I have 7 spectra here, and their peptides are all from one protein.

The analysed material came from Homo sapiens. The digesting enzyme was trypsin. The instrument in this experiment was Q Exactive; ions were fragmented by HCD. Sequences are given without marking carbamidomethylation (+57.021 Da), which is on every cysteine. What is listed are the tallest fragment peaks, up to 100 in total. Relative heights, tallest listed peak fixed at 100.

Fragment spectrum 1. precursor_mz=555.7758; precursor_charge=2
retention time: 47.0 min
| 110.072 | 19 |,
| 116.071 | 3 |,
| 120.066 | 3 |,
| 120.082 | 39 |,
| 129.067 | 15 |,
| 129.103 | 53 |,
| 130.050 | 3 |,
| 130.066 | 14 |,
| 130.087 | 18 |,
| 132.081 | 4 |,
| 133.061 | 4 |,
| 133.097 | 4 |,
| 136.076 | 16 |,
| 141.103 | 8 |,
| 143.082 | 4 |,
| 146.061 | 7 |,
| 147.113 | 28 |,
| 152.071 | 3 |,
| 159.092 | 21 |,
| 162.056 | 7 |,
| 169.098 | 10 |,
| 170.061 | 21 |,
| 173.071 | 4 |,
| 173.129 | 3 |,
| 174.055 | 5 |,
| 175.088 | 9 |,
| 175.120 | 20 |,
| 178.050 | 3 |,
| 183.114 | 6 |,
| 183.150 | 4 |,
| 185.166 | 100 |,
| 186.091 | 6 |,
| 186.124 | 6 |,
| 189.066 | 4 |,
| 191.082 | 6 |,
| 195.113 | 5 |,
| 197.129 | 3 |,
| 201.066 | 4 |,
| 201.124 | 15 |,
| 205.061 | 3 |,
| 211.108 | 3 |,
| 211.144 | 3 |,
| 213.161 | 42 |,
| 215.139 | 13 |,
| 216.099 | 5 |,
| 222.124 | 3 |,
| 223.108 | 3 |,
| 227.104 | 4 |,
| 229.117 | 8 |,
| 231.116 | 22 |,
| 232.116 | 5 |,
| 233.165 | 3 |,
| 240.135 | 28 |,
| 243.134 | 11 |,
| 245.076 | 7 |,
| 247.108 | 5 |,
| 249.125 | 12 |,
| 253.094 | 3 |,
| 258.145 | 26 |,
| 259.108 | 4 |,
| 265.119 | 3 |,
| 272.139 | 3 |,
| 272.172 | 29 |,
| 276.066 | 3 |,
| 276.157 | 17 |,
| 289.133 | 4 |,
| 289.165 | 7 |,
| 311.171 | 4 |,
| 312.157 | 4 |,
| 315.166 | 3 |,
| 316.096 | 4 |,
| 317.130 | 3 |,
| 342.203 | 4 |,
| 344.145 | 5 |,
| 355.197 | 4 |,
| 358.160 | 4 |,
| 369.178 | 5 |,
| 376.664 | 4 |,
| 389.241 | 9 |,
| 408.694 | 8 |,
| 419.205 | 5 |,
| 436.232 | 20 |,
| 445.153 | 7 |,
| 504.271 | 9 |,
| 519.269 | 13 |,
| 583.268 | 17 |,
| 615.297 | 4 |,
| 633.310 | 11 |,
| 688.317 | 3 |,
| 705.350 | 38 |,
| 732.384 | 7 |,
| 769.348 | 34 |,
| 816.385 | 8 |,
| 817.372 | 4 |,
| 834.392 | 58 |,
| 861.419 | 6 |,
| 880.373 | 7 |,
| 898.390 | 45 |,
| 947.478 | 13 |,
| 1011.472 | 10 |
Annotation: 175.12 = y1 +R | 289.17 = y2 +N | 436.23 = y3 +F | 583.27 = y4 +M[Oxidation] | 769.35 = y5 +W | 898.39 = y6 +E | 1011.47 = y7 +L | 213.16 = b2 +VL | 342.20 = b3 +E | 272.14 = y2-17 | 419.21 = y3-17 | 519.27 = y4-64 | 705.35 = y5-64 | 376.66 = y5-17^2 | 834.39 = y6-64 | 880.37 = y6-18 | 947.48 = y7-64 | 185.17 = a2 | 120.08 = Imm-F | 159.09 = Imm-W
Candidate sequences: {"VLEWM[Oxidation]FNR": "confident"}

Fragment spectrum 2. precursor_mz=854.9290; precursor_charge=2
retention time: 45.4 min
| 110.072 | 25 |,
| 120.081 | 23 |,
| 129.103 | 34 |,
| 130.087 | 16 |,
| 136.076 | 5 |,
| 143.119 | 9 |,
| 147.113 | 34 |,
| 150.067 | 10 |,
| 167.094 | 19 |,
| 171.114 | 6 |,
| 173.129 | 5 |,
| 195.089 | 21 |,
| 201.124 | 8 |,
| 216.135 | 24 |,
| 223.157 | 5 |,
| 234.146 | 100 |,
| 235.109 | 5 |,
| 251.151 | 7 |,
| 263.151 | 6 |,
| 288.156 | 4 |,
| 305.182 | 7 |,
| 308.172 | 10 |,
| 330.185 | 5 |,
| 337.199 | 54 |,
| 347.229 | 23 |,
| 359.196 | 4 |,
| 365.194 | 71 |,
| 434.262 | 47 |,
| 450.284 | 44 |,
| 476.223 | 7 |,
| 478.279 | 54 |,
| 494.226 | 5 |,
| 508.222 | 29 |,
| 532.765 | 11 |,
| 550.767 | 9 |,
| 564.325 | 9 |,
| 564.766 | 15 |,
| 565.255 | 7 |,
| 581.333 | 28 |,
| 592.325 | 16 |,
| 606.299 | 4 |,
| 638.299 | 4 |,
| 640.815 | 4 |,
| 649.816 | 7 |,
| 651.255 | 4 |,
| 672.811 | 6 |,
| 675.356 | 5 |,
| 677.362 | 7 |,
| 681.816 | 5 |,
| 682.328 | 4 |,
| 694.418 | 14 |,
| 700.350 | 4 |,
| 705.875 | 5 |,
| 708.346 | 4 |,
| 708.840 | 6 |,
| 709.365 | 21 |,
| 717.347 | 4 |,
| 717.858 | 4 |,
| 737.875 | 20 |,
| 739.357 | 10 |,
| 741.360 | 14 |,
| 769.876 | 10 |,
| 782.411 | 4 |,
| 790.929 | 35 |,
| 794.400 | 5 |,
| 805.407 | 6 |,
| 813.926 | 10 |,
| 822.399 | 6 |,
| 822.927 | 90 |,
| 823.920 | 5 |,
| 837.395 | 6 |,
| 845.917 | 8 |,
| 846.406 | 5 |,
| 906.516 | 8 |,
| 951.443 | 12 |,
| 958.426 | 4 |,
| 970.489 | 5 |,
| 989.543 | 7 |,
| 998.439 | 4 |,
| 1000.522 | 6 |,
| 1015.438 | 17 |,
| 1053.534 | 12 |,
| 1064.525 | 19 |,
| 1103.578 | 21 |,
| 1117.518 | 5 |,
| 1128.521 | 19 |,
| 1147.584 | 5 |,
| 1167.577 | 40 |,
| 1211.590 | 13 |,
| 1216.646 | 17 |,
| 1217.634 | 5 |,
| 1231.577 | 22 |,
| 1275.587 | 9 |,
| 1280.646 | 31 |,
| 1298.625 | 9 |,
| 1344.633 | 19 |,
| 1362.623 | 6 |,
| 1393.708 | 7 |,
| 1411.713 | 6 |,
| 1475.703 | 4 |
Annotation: 147.11 = y1 +K | 234.15 = y2 +S | 347.23 = y3 +I | 434.26 = y4 +S | 581.33 = y5 +F | 694.42 = y6 +L | 970.49 = y8 +M[Oxidation]E | 1117.52 = y9 +M[Oxidation] | 1231.58 = y10 +N | 741.36 = y12^2 +HI | 769.88 = y13^2 +G | 171.11 = b2 +GL | 365.19 = b4 +GH | 478.28 = b5 +I | 592.33 = b6 +N | 739.36 = b7 +M[Oxidation] | 1015.44 = b9 +M[Oxidation]E | 508.22 = b9^2 | 1128.52 = b10 +L | 564.77 = b10^2 | 1275.59 = b11 +F | 638.30 = b11^2 | 1362.62 = b12 +S | 681.82 = b12^2 | 1475.70 = b13 +I | 129.10 = y1-18 | 130.09 = y1-17 | 216.14 = y2-18 | 1053.53 = y9-64 | 1167.58 = y10-64 | 709.37 = y12-64^2 | 737.88 = y13-64^2 | 675.36 = b7-64 | 822.40 = b8-64 | 951.44 = b9-64 | 1064.53 = b10-64 | 1211.59 = b11-64 | 1298.63 = b12-64 | 672.81 = b12-18^2 | 1411.71 = b13-64 | 143.12 = a2 | 337.20 = a4 | 450.28 = a5 | 564.33 = a6 | 822.93 = p-64^2 | 845.92 = p-18^2 | 846.41 = p-17^2 | 167.09 = GH-28 internal | 173.13 = SI-28 internal | 195.09 = GH internal | 201.12 = SI internal | 223.16 = HI-28 internal | 235.11 = FS internal | 251.15 = HI internal | 288.16 = SIS internal | 308.17 = LGH internal | 110.07 = Imm-H | 120.08 = Imm-F
Candidate sequences: {"GLGHINM[Oxidation]M[Oxidation]ELFSISK": "confident"}

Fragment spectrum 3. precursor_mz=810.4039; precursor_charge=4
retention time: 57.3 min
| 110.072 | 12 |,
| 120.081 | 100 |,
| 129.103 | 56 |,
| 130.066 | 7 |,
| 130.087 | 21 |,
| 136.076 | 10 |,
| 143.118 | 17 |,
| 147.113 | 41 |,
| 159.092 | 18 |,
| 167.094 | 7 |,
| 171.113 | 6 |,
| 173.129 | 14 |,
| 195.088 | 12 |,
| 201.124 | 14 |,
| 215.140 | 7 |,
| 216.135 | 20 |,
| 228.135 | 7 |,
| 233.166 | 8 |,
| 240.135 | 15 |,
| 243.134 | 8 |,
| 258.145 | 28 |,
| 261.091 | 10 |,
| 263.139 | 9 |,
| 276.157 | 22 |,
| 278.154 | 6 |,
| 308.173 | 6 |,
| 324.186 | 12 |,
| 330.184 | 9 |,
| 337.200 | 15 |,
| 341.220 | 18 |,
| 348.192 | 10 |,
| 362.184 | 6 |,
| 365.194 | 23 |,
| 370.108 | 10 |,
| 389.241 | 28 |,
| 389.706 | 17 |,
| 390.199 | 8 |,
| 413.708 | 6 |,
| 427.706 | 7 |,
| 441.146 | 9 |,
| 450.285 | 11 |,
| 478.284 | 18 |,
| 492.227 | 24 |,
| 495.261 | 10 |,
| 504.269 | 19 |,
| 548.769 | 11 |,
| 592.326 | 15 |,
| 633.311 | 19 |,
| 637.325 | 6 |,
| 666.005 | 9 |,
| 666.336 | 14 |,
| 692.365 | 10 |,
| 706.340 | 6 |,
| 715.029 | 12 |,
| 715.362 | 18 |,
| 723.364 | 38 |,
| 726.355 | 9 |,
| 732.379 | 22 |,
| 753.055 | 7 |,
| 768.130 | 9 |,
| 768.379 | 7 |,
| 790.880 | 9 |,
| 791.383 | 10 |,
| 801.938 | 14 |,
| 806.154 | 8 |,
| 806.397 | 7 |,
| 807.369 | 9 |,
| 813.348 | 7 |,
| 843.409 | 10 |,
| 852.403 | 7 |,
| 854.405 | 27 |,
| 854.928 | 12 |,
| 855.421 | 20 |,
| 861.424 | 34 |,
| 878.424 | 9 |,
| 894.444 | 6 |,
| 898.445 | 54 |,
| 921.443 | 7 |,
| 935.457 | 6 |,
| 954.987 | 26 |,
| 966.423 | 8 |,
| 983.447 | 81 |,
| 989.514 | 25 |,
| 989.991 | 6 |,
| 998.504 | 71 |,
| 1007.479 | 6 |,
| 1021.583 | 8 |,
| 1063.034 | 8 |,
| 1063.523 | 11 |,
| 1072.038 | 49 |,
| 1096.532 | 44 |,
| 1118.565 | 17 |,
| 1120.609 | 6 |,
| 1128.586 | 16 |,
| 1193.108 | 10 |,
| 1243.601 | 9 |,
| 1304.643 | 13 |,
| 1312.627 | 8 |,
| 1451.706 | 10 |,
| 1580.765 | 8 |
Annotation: 147.11 = y1 +K | 276.16 = y2 +E | 389.24 = y3 +I | 504.27 = y4 +D | 633.31 = y5 +E | 732.38 = y6 +V | 861.42 = y7 +E | 989.51 = y8 +K | 495.26 = y8^2 | 1118.57 = y9 +E | 1304.64 = y10 +W | 1451.71 = y11 +F | 726.36 = y11^2 | 1580.77 = y12 +E | 790.88 = y12^2 | 854.93 = y13^2 +K | 898.45 = y14^2 +S | 954.99 = y15^2 +I | 998.50 = y16^2 +S | 666.01 = y16^3 | 1072.04 = y17^2 +F | 715.03 = y17^3 | 1128.59 = y18^2 +L | 1193.11 = y19^2 +E | 171.11 = b2 +GL | 228.14 = b3 +G | 365.19 = b4 +H | 478.28 = b5 +I | 592.33 = b6 +N | 723.36 = b7 +M | 362.18 = b7^2 | 854.41 = b8 +M | 427.71 = b8^2 | 983.45 = b9 +E | 492.23 = b9^2 | 1096.53 = b10 +L | 548.77 = b10^2 | 1243.60 = b11 +F | 894.44 = b16^2 | 129.10 = y1-18 | 130.09 = y1-17 | 258.15 = y2-18 | 843.41 = y7-18 | 989.99 = y16-17^2 | 1063.03 = y17-18^2 | 1063.52 = y17-17^2 | 706.34 = b7-17 | 966.42 = b9-17 | 1312.63 = b12-18 | 143.12 = a2 | 337.20 = a4 | 450.29 = a5 | 806.15 = p-17^4 | 167.09 = GH-28 internal | 173.13 = SI-28 internal | 195.09 = GH internal | 201.12 = SI internal | 215.14 = EL-28 internal | 216.14 = SK internal | 243.13 = EL internal | 261.09 = ME internal | 308.17 = LGH internal | 330.18 = LFS-18 internal | 348.19 = LFS internal | 110.07 = Imm-H | 120.08 = Imm-F | 159.09 = Imm-W | 666.34 = y16^3 M+1 | 715.36 = y17^3 M+1 | 791.38 = y12^2 M+1 | 855.42 = y13^2 M+1
Candidate sequences: {"GLGHINMMELFSISKEFWEKEVEDIEK": "confident"}

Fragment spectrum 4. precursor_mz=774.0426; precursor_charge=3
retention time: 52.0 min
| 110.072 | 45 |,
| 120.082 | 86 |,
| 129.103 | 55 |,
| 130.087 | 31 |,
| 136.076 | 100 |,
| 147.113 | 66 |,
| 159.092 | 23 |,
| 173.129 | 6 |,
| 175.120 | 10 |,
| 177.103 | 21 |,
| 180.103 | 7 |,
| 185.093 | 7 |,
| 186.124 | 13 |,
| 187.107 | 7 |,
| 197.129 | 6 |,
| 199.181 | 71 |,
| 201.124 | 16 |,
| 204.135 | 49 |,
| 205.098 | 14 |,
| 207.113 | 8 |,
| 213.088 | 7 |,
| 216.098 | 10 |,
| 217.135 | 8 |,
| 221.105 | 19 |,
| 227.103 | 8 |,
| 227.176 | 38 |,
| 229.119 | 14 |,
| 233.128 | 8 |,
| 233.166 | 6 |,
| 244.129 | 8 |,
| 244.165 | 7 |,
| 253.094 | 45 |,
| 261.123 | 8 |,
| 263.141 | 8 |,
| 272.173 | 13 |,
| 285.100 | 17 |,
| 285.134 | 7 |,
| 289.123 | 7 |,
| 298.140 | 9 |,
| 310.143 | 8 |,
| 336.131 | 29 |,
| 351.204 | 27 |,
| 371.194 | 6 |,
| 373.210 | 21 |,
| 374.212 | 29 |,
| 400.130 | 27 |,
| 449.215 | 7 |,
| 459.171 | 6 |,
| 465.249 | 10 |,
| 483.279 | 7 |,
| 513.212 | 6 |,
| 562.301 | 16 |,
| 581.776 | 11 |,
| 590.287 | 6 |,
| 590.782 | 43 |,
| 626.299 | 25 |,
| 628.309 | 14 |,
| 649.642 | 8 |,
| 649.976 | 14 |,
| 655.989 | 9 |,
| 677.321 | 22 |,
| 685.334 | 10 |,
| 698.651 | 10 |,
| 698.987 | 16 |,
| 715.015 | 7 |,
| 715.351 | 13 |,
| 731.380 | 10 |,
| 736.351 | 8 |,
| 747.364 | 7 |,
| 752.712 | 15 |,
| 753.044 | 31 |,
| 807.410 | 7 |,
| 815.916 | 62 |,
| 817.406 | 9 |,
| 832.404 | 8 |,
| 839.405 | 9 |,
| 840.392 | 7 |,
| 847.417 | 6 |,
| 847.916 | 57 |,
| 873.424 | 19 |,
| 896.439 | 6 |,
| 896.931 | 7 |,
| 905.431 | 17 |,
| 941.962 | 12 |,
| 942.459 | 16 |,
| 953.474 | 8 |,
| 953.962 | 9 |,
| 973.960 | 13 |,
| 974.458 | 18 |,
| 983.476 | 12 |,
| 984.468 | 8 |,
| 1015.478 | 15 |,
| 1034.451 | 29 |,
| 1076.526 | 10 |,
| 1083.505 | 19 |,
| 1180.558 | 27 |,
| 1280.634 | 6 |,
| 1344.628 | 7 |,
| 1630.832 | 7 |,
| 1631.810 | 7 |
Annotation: 147.11 = y1 +K | 204.14 = y2 +G | 351.20 = y3 +F | 465.25 = y4 +N | 233.13 = y4^2 | 628.31 = y5 +Y | 685.33 = y6 +G | 832.40 = y7 +F | 1076.53 = y9 +PF | 847.92 = y14^2 | 905.43 = y15^2 +D | 973.96 = y16^2 +H | 649.64 = y16^3 | 698.65 = y17^3 +M[Oxidation] | 227.18 = b2 +II | 374.21 = b3 +M[Oxidation] | 626.30 = b5 +HD | 129.10 = y1-18 | 130.09 = y1-17 | 186.12 = y2-18 | 187.11 = y2-17 | 1630.83 = y14-64 | 815.92 = y14-64^2 | 839.41 = y14-17^2 | 873.42 = y15-64^2 | 941.96 = y16-64^2 | 562.30 = b5-64 | 736.35 = b12-17^2 | 199.18 = a2 | 752.71 = p-64^3 | 177.10 = FG-28 internal | 185.09 = DP-28 internal | 205.10 = FG internal | 213.09 = DP internal | 253.09 = HD internal | 400.13 = M[Oxidation]HD internal | 513.21 = IM[Oxidation]HD internal | 110.07 = Imm-H | 120.08 = Imm-F | 136.08 = Imm-Y | 649.98 = y16^3 M+1 | 698.99 = y17^3 M+1 | 753.04 = p-64^3 M+1 | 942.46 = y16-64^2 M+1 | 974.46 = y16^2 M+1
Candidate sequences: {"IIM[Oxidation]HDPFAM[Oxidation]RPFFGYNFGK": "confident"}

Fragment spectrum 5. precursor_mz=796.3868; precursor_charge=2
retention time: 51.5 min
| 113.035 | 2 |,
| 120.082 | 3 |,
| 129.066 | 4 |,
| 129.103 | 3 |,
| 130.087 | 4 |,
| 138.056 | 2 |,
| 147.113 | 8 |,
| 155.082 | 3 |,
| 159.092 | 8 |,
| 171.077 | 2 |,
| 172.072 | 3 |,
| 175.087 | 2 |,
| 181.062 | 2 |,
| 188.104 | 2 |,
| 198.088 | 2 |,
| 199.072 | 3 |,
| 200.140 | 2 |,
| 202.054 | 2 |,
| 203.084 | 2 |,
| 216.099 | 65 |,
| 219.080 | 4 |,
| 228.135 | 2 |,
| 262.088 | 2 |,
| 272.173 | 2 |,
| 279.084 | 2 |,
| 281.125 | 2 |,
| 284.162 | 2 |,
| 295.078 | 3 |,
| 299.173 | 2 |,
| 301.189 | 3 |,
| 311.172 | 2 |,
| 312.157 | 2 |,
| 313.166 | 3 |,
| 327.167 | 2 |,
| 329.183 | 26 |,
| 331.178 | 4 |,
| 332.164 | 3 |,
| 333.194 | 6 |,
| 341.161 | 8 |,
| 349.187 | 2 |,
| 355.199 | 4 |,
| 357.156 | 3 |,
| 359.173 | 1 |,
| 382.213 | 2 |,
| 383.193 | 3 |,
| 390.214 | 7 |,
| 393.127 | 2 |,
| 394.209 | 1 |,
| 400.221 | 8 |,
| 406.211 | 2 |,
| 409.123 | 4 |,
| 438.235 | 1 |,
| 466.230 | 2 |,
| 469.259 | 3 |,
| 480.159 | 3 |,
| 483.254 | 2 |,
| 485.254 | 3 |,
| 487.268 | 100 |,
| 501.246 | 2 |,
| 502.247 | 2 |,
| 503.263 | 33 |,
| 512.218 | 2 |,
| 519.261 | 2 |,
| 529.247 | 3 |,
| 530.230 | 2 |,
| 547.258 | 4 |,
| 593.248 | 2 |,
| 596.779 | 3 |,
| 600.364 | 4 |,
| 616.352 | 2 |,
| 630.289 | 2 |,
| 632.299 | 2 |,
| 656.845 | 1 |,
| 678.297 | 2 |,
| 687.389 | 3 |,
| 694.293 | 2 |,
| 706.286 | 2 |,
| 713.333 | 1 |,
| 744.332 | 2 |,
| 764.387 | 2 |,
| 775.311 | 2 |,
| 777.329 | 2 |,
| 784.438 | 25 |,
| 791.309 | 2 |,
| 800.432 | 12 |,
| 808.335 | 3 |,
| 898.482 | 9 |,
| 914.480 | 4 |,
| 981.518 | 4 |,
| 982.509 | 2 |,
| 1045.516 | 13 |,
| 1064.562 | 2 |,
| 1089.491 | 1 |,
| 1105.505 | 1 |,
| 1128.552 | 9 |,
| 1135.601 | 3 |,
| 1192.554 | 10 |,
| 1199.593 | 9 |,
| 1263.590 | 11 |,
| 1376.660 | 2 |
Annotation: 147.11 = y1 +K | 333.19 = y2 +W | 390.21 = y3 +G | 487.27 = y4 +P | 687.39 = y6 +SL | 784.44 = y7 +P | 898.48 = y8 +N | 1045.52 = y9 +M[Oxidation] | 1192.55 = y10 +M[Oxidation] | 596.78 = y10^2 | 1263.59 = y11 +A | 632.30 = y11^2 | 216.10 = b2 +TN | 329.18 = b3 +L | 400.22 = b4 +A | 547.26 = b5 +M[Oxidation] | 694.29 = b6 +M[Oxidation] | 808.34 = b7 +N | 1105.51 = b10 +PSL | 129.10 = y1-18 | 130.09 = y1-17 | 469.26 = y4-18 | 981.52 = y9-64 | 1128.55 = y10-64 | 1199.59 = y11-64 | 198.09 = b2-18 | 199.07 = b2-17 | 311.17 = b3-18 | 312.16 = b3-17 | 382.21 = b4-18 | 383.19 = b4-17 | 483.25 = b5-64 | 529.25 = b5-18 | 530.23 = b5-17 | 744.33 = b7-64 | 791.31 = b7-17 | 188.10 = a2 | 301.19 = a3 | 519.26 = a5 | 764.39 = p-64^2 | 155.08 = PG internal | 200.14 = NL-28 internal | 219.08 = AM[Oxidation] internal | 228.14 = NL internal | 262.09 = M[Oxidation]N internal | 295.08 = M[Oxidation]M[Oxidation] internal | 299.17 = NLA internal | 332.16 = LAM[Oxidation] internal | 341.16 = PGW internal | 355.20 = SLPG internal | 409.12 = M[Oxidation]M[Oxidation]N internal | 480.16 = AM[Oxidation]M[Oxidation]N internal | 159.09 = Imm-W
Candidate sequences: {"TNLAM[Oxidation]M[Oxidation]NPSLPGWK": "confident"}

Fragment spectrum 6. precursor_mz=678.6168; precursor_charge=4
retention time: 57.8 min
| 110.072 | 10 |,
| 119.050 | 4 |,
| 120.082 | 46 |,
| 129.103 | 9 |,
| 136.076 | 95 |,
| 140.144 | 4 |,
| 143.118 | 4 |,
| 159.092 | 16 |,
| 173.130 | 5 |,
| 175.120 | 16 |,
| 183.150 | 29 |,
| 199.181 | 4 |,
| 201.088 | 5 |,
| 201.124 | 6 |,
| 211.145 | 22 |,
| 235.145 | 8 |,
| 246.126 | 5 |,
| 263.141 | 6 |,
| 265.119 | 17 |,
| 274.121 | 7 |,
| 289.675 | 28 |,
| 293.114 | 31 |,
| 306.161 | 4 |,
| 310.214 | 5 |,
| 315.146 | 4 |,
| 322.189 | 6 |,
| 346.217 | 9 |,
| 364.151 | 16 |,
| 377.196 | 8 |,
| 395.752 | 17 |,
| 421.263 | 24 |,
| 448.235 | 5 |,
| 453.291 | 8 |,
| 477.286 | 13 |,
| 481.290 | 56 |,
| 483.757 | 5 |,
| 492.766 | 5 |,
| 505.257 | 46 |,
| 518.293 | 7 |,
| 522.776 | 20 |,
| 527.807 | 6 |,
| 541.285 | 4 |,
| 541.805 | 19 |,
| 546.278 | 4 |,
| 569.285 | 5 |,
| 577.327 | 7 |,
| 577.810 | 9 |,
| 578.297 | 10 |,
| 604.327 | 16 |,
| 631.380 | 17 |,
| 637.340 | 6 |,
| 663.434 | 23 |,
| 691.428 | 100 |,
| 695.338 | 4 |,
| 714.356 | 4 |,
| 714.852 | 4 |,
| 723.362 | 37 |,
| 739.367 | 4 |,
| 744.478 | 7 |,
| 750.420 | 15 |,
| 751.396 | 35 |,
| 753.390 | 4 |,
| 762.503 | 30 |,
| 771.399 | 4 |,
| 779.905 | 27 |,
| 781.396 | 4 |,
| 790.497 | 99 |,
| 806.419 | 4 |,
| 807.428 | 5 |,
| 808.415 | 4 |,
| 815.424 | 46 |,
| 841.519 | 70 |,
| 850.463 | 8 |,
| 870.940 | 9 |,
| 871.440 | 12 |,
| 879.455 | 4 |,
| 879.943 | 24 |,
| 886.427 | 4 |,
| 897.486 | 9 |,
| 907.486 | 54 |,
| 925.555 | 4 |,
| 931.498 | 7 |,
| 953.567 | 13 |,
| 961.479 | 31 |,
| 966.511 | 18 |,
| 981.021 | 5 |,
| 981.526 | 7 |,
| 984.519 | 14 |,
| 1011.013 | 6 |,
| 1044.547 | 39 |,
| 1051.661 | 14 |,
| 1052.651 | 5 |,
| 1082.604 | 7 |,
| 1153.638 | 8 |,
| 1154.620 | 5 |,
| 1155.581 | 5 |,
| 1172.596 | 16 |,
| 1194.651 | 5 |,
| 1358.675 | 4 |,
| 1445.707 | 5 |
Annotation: 175.12 = y1 +R | 306.16 = y2 +M | 377.20 = y3 +A | 448.24 = y4 +A | 505.26 = y5 +G | 604.33 = y6 +V | 751.40 = y7 +F | 850.46 = y8 +V | 907.49 = y9 +G | 1044.55 = y10 +H | 522.78 = y10^2 | 1172.60 = y11 +Q | 1358.68 = y12 +W | 1445.71 = y13 +S | 723.36 = y13^2 | 779.91 = y14^2 +L | 815.42 = y15^2 +A | 879.94 = y16^2 +E | 961.48 = y17^2 +Y | 1011.01 = y18^2 +V | 481.29 = b5 | 289.68 = b6^2 +P | 691.43 = b7 +L | 346.22 = b7^2 | 790.50 = b8 +V | 395.75 = b8^2 | 953.57 = b9 +Y | 477.29 = b9^2 | 1082.60 = b10 +E | 541.81 = b10^2 | 1153.64 = b11 +A | 577.33 = b11^2 | 931.50 = b17^2 | 981.02 = b18^2 +V | 1155.58 = y11-17 | 578.30 = y11-17^2 | 714.36 = y13-18^2 | 714.85 = y13-17^2 | 771.40 = y14-17^2 | 806.42 = y15-18^2 | 870.94 = y16-18^2 | 871.44 = y16-17^2 | 1194.65 = b23-18^2 | 663.43 = a7 | 762.50 = a8 | 173.13 = LS-28 internal | 183.15 = PL-28 internal | 201.09 = EA internal | 201.12 = LS internal | 211.15 = PL internal | 235.15 = VY-28 internal | 246.13 = SW-28 internal | 263.14 = VY internal | 265.12 = YE-28 internal | 274.12 = SW internal | 293.11 = YE internal | 310.21 = VPL internal | 315.15 = WQ internal | 364.15 = YEA internal | 110.07 = Imm-H | 120.08 = Imm-F | 136.08 = Imm-Y | 159.09 = Imm-W | 981.53 = b18^2 M+1
Candidate sequences: {"RPAGVPLVYEALSWQHGVFVGAAMR": "confident"}

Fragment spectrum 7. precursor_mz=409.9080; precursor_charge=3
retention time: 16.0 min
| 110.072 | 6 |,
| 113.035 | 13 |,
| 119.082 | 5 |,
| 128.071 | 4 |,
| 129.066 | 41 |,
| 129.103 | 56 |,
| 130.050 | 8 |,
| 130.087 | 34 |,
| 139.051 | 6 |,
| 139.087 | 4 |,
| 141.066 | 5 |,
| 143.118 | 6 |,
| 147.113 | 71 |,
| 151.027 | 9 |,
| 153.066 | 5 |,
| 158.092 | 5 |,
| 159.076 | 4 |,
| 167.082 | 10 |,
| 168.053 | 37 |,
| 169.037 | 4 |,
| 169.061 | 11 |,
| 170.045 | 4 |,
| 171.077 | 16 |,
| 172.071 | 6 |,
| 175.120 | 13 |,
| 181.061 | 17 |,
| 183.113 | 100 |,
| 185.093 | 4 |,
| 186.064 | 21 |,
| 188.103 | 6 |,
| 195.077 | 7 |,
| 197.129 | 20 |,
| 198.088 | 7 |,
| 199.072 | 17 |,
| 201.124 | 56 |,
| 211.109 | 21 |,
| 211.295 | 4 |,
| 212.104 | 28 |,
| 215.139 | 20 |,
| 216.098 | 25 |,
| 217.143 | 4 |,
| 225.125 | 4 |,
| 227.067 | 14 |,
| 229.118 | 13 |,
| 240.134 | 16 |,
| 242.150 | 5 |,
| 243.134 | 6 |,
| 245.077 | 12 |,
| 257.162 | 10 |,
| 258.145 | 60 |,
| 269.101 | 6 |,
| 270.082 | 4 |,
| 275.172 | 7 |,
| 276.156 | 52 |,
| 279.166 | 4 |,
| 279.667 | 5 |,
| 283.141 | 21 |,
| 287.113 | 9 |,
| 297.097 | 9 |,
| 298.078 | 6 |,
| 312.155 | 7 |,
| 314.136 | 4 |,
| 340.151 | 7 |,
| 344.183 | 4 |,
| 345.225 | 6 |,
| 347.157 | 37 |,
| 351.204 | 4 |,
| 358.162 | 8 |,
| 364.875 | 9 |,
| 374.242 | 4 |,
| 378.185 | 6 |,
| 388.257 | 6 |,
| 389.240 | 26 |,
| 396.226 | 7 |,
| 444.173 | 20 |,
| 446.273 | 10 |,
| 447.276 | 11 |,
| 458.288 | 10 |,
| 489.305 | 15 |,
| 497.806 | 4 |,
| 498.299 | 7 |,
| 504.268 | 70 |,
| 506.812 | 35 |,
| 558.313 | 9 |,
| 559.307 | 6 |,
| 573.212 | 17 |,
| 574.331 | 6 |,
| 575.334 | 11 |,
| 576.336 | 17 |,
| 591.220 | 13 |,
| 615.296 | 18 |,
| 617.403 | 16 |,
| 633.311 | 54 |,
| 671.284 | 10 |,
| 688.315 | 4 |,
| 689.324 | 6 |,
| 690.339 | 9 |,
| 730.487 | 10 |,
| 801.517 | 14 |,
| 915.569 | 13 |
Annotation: 147.11 = y1 +K | 275.17 = y2 +Q | 388.26 = y3 +I | 489.31 = y4 +T | 617.40 = y5 +K | 730.49 = y6 +I | 801.52 = y7 +A | 915.57 = y8 +N | 458.29 = y8^2 | 506.81 = y9^2 +P | 216.10 = b2 +TN | 129.10 = y1-18 | 130.09 = y1-17 | 257.16 = y2-18 | 258.15 = y2-17 | 497.81 = y9-18^2 | 498.30 = y9-17^2 | 198.09 = b2-18 | 199.07 = b2-17 | 188.10 = a2 | 283.14 = PNA internal | 396.23 = PNAI internal
Candidate sequences: {"TNPNAIKTIQK": "confident"}

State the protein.
Phosphoenolpyruvate carboxykinase, cytosolic [GTP] (PCK1, P35558).

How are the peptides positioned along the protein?
TNLAMMNPSLPGWK (291-304), TNPNAIKTIQK (343-353), RPAGVPLVYEALSWQHGVFVGAAMR (437-461), IIMHDPFAMRPFFGYNFGK (474-492), VLEWMFNR (536-543), GLGHINMMELFSISK (568-582), GLGHINMMELFSISKEFWEKEVEDIEK (568-594).

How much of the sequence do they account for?
The protein has 622 residues and they cover 104 of them (17%).